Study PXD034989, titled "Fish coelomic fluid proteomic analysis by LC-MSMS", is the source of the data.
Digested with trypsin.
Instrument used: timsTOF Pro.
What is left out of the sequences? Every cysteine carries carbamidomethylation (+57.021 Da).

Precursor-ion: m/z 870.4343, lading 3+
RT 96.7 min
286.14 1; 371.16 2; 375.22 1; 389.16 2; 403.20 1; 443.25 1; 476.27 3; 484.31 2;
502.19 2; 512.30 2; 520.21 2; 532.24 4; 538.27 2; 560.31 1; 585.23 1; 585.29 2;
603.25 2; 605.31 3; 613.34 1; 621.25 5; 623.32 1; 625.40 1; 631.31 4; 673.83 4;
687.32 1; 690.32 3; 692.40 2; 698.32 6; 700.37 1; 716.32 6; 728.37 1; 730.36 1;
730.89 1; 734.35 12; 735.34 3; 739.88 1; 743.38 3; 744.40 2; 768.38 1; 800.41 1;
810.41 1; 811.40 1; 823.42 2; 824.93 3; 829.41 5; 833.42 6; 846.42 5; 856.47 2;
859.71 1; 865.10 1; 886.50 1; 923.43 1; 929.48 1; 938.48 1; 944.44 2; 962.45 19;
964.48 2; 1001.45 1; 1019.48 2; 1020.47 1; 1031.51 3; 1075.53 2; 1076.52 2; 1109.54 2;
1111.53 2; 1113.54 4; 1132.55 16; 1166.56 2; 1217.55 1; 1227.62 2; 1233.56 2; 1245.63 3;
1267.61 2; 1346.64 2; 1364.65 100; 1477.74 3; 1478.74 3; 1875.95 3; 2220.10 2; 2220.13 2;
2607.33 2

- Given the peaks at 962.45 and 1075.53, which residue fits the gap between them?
  They sit 113.08 apart, and that matches leucine or isoleucine (L/I) (residue mass 113.08).

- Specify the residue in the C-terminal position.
  Lysine, i.e. K.

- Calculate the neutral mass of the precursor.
  Computed: 2608.281 Da. Method: (m/z − 1.00728) × 3.

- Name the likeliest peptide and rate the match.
  TDATMTILDIGLPTGFEVEETDLK
Posterior probability: 99%

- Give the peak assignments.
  [(1364.65, "y12"), (962.45, "b9"), (1132.55, "b11"), (734.35, "b7"), (716.32, "b7-H2O"), (833.42, "y7"), (829.41, "b8-H2O"), (621.25, "b6"), (673.83, "y12-H2O++"), (532.24, "internal-PTGFE"), (631.31, "internal-PTGFEV"), (1478.74, "y13 iso1"), (1245.63, "b12"), (605.31, "y5"), (1875.95, "b18"), (1477.74, "y13"), (476.27, "y4"), (603.25, "b6-H2O"), (1267.61, "y11"), (1109.54, "y9"), (1166.56, "y10"), (1346.64, "y12-H2O"), (1076.52, "b10 iso1"), (371.16, "b4-H2O"), (944.44, "b9-H2O"), (389.16, "b4"), (502.19, "b5-H2O"), (520.21, "b5"), (1075.53, "b10"), (1227.62, "b12-H2O"), (375.22, "y3"), (403.20, "internal-PTGF"), (286.14, "internal-DIG"), (938.48, "y17++"), (443.25, "internal-TILD"), (929.48, "y17-H2O++"), (730.36, "y13-H2O++")]